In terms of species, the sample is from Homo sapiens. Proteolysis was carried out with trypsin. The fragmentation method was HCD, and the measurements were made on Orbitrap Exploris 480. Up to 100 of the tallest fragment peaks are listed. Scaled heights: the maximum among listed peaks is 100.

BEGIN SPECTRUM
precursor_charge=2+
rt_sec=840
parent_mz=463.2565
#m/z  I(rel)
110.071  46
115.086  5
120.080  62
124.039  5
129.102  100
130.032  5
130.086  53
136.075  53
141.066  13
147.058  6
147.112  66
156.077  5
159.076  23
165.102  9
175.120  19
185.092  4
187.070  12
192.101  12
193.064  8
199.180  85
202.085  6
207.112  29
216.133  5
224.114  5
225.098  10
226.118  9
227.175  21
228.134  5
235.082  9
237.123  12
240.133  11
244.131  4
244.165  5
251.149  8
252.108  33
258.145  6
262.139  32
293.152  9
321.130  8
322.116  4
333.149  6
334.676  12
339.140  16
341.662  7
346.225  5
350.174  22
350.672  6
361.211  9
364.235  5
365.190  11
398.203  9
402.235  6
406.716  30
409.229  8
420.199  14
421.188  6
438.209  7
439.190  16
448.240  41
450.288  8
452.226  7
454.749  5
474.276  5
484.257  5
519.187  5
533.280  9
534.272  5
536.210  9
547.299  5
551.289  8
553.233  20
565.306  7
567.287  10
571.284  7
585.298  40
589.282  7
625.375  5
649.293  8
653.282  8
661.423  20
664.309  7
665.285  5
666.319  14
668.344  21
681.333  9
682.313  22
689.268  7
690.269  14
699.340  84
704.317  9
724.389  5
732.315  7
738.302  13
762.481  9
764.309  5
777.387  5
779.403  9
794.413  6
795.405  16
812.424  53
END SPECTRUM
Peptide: IINHSVDK, 50% or ILNHSVDK, 50%
The I/L forms fit the peaks equally well.
Identified fragments under the best match: 129.102 -> y1-H2O+; 199.180 -> a2+; 699.340 -> y6+; 147.112 -> y1+; 130.086 -> y1-NH3+; 812.424 -> y7+; 110.071 -> immonium H; 448.240 -> y4+; 585.298 -> y5+; 252.108 -> int(NH); 262.139 -> y2+; 406.716 -> y7++; 350.174 -> y6++; 682.313 -> y6-NH3+; 227.175 -> b2+; 339.140 -> int(NHS); 439.190 -> int(HSVD); 795.405 -> y7-NH3+; 365.190 -> int(INH); 567.287 -> y5-H2O+; 225.098 -> int(HS); 293.152 -> y5++; 398.203 -> y7-NH3++; 779.403 -> b7+; 361.211 -> y3+; 681.333 -> y6-H2O+; 321.130 -> int(NHS-H2O); 341.662 -> y6-NH3++; 438.209 -> int(NHSV); 452.226 -> int(INHS); 565.306 -> b5+; 794.413 -> y7-H2O+; 454.749 -> precursor-NH3++; 228.134 -> int(IN); 224.114 -> int(NH-CO); 547.299 -> b5-H2O+; 244.131 -> y2-H2O+